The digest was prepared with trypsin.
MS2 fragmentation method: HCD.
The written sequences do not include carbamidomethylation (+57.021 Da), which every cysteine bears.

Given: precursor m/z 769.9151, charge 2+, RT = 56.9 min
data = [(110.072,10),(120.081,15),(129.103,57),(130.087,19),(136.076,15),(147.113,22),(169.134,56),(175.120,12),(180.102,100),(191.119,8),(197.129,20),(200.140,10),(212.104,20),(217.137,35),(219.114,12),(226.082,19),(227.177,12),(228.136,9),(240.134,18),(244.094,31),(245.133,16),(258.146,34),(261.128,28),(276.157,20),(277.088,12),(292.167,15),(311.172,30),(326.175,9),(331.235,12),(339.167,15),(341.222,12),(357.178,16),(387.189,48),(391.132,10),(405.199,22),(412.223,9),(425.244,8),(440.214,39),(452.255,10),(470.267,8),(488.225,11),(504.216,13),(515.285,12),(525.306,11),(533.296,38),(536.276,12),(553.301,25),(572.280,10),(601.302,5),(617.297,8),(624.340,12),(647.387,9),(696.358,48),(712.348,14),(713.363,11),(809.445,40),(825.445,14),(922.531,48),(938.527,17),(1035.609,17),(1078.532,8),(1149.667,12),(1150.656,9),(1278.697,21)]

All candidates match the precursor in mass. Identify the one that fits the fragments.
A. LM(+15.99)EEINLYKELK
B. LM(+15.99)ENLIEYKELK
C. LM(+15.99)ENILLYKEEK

Option: C; peptide: LM(+15.99)ENILLYKEEK.

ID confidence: 99%
Fragment matches: 129.103 [y1-H2O+] | 130.087 [y1-NH3+] | 136.076 [immonium Y] | 147.113 [y1+] | 197.129 [b2-CH4SO+] | 258.146 [y2-H2O+] | 261.128 [b2+] | 276.157 [y2+] | 326.175 [b3-CH4SO+] | 339.167 [int. ENI-H2O] | 341.222 [int. NIL] | 357.178 [int. ENI] | 387.189 [y3-H2O+] | 391.132 [int. M(+15.99)EN] | 405.199 [y3+] | 440.214 [b4-CH4SO+] | 470.267 [int. ENIL] | 504.216 [b4+] | 515.285 [y4-H2O+] | 533.296 [y4+] | 553.301 [b5-CH4SO+] | 617.297 [b5+] | 696.358 [y5+] | 713.363 [y11++] | 809.445 [y6+] | 922.531 [y7+] | 1035.609 [y8+] | 1149.667 [y9+] | 1278.697 [y10+]